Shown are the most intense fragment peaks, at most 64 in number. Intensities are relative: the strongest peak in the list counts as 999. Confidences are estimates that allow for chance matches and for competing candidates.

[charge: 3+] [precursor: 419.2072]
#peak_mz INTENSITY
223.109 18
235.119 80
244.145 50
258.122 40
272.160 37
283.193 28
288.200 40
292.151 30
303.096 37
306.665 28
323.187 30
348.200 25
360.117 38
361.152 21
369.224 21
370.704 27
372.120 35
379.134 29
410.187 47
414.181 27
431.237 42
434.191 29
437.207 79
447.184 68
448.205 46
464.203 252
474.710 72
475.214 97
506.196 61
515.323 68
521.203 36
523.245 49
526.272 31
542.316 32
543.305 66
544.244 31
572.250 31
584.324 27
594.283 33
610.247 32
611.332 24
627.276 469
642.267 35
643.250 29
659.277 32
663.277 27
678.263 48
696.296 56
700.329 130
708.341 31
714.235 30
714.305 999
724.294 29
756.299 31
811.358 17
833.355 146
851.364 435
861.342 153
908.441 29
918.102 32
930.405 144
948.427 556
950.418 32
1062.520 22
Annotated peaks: [(714.305, "y6"), (948.427, "y8"), (627.276, "y5"), (851.364, "y7"), (464.203, "y4"), (833.355, "y7-H2O"), (930.405, "y8-H2O"), (235.119, "int. PH"), (474.710, "y8(2+)"), (447.184, "y4-NH3"), (696.296, "y6-H2O"), (542.316, "b5"), (659.277, "int. PHSYSS"), (610.247, "y5-NH3"), (572.250, "int. PHSYS"), (611.332, "b6-H2O")]
Leading candidate: PPIPHSYSSDR (99%)
Calculated mass: 1254.5993 Da; Intensity explained: 63%; Backbone bonds with an ion: 5 of 10; Taxon: Homo sapiens; Measured neutral mass: 1254.600 Da

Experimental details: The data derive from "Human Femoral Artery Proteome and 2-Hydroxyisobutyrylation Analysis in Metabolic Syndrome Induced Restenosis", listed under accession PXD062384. This one is from Homo sapiens. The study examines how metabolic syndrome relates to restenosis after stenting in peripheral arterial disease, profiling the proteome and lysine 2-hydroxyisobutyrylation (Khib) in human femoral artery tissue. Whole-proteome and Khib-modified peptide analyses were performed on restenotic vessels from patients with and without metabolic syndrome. Proteolysis was carried out with trypsin. Instrument: timsTOF Pro. These are deconvoluted peaks, so an ion of higher charge, the precursor included, can appear at its 1+ m/z.